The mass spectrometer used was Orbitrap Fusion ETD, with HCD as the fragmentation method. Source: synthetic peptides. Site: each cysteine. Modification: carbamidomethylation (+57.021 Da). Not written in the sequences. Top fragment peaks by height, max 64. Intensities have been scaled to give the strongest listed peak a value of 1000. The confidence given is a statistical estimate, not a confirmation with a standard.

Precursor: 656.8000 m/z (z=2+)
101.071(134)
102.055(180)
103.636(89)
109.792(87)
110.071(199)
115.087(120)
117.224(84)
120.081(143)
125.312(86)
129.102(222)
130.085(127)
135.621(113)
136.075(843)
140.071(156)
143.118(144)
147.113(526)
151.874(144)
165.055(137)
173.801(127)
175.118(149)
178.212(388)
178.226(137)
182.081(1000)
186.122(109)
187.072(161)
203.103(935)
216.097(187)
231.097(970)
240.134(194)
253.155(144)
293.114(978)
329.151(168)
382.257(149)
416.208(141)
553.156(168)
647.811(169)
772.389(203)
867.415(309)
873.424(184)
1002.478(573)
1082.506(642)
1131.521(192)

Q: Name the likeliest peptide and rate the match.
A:
* TENTGKEIEEY | 99%

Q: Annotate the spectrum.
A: 182.081 y1, 867.415 y7, 1082.506 y9, 231.097 b2, 873.424 b8, 1002.478 b9, 1131.521 b10, 293.114 y2-18, 203.103 a2, 186.122 int GK, 216.097 int NT, 102.055 imm(E), 136.075 imm(Y)

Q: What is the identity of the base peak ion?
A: That peak, m/z 182.081, is y1: the last residue (Y), charge 1+.